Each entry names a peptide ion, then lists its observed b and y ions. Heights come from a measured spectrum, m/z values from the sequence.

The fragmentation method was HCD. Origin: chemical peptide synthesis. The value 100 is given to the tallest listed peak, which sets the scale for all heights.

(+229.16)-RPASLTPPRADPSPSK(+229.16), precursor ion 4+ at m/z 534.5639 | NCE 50
193.6393	10	b1 2+
280.6839	6	y3 2+
321.2003	32	b4 2+
376.2757	100	y1
377.7423	23	b5 2+
386.2713	35	b1
402.5821	15	b9 3+
428.2661	84	b6 2+
463.3078	44	y2
464.6034	13	b11 3+
476.7925	8	b7 2+
558.3159	6	b14 3+
560.3605	79	y3
641.3932	13	b4
647.3926	37	y4
696.4015	15	b11 2+
744.4453	34	y5
754.4773	6	b5
855.5250	16	b6

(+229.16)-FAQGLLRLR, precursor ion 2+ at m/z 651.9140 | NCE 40
175.1190	100	y1
288.2030	35	y2
377.2386	92	b1
444.3041	7	y3
448.2757	46	b2
463.7983	4	y8 2+
508.3161	40	b7 2+
557.3882	3	y4
564.8582	8	b8 2+
576.3343	40	b3
633.3558	78	b4
670.4722	4	y5
727.4937	13	y6
746.4398	92	b5
855.5523	11	y7
859.5239	39	b6
926.5894	30	y8
1015.6250	15	b7

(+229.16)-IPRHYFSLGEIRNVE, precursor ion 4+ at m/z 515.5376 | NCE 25
148.0604	31	y1
247.1288	3	y2
315.6821	3	y5 2+
348.5378	2	b6 3+
367.2372	2	b4 2+
377.5485	16	b7 3+
380.2034	1	y6 2+
408.7141	4	y7 2+
415.2432	3	b8 3+
434.2503	9	b9 3+
448.7688	4	b5 2+
465.2562	2	y8 2+
477.2645	8	b10 3+
517.2729	22	y4
522.3030	13	b6 2+
565.8190	70	b7 2+
566.9929	8	b12 3+
605.0072	73	b13 3+
622.3611	41	b8 2+
630.3569	26	y5
638.0300	100	b14 3+
650.8718	26	b9 2+
715.3931	40	b10 2+
759.3995	9	y6
816.4210	25	y7
929.5051	1	y8

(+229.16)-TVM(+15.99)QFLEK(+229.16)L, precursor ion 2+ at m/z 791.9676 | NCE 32
331.2179	100	b1
430.2863	81	b2
489.3598	92	y2
577.3217	28	b3
618.4024	47	y3
705.3802	17	b4
726.4203	78	b8 2+
731.4865	42	y4
852.4487	21	b5
878.5549	44	y5
965.5328	17	b6
1006.6135	27	y6
1094.5753	19	b7
1153.6488	16	y7
1252.7173	13	y8

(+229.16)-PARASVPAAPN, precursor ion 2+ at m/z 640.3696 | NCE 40
133.0608	10	y1
230.1135	100	y2
301.1506	11	y3
356.7188	6	b5 2+
406.2530	6	b6 2+
454.7794	19	b7 2+
469.2405	2	y5
490.2979	31	b8 2+
525.8165	15	b9 2+
554.3612	3	b3
574.3429	3	b10 2+
712.4304	4	b5
811.4988	10	b6
979.5886	16	b8
1050.6257	19	b9

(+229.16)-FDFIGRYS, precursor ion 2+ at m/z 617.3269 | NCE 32
269.1132	19	y2
377.2386	15	b1
425.2143	4	y3
482.2358	9	y4
483.2740	70	b6 2+
492.2656	100	b2
564.8056	19	b7 2+
639.3340	52	b3
742.3882	90	y6
752.4180	38	b4
809.4395	24	b5
857.4152	24	y7

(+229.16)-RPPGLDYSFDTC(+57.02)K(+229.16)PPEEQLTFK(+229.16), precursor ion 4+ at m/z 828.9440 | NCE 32
369.2416	1	y4 2+
375.7448	2	b5 2+
376.2757	32	y1
386.2713	11	b1
433.2583	100	b6 2+
514.7900	7	b7 2+
523.3442	30	y2
558.3060	15	b8 2+
624.3918	47	y3
631.8402	9	b9 2+
659.3662	43	y9 2+
666.0169	39	b13 3+
689.3536	48	b10 2+
698.3679	8	b14 3+
730.7188	2	b15 3+
737.4759	22	y4
739.8775	7	b11 2+
773.7330	19	b16 3+
816.7556	26	y16 3+
837.9952	11	y10 2+
859.4333	29	b18 3+
865.5345	18	y5
897.1281	22	b19 3+
918.0105	10	y11 2+
930.8106	8	b20 3+
968.5344	28	y12 2+
976.5016	6	y21 3+
994.5771	12	y6
998.5218	32	b13 2+
1026.0479	15	y13 2+
1028.5726	8	b7
1099.5820	7	y14 2+
1115.6046	3	b8
1143.0980	6	y15 2+
1160.0958	6	b16 2+
1220.6724	8	y8
1224.6171	28	b17 2+
1288.6464	10	b18 2+
1317.7252	22	y9
1345.1885	3	b19 2+
1377.7001	6	b10

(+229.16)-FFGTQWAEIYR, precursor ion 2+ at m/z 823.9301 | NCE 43
175.1190	100	y1
338.1823	23	y2
377.2386	66	b1
451.2664	43	y3
524.3070	20	b2
580.3090	12	y4
581.3285	31	b3
651.3461	14	y5
682.3762	30	b4
810.4348	85	b5
837.4254	19	y6
965.4839	5	y7
996.5141	14	b6
1066.5316	6	y8
1067.5511	14	b7
1123.5531	15	y9
1196.5938	19	b8
1270.6215	20	y10

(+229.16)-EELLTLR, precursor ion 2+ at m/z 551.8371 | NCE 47
175.1190	97	y1
288.2030	11	y2
359.2128	29	b1
389.2507	7	y3
488.2554	100	b2
502.3347	7	y4
601.3395	82	b3
615.4188	12	y5
714.4235	29	b4
744.4614	11	y6
815.4712	7	b5